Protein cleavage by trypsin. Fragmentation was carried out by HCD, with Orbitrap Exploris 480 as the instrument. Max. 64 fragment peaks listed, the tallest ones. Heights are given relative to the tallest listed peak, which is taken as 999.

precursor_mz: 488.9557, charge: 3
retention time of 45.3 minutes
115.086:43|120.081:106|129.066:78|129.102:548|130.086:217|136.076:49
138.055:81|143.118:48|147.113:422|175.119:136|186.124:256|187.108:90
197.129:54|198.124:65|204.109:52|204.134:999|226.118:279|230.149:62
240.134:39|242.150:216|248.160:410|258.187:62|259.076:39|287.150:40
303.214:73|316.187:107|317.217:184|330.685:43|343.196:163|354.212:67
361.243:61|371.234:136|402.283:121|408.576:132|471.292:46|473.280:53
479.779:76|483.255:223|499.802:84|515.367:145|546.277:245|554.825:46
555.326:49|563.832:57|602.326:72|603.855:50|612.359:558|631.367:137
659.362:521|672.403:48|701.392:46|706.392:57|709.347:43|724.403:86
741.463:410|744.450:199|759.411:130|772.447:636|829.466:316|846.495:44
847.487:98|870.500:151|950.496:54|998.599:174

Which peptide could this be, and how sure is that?
AGLPQKEPELVKR
Confidence: near certain, 99%

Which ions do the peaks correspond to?
612.359 y10++, 741.463 y6, 483.255 int(PQKE), 242.150 b3, 998.599 y8, 870.500 y7, 515.367 y4, 175.119 y1, 371.234 y6++, 408.576 y10+++, 402.283 y3, 724.403 b7, 499.802 y8++, 129.066 b2, 303.214 y2, 354.212 int(PQK), 258.187 y4++, 563.832 y9++, 706.392 b7-H2O, 950.496 b9, 555.326 y9-H2O++ isotope, 554.825 y9-H2O++, 709.347 int(PQKEPE)
Probably co-isolated: FRQNLLGK/2 at m/z 488.29, with 147.113 y1, 204.134 y2, 317.217 y3, 546.277 b4, 659.362 b5, 672.403 y6, 772.447 b6, 829.466 b7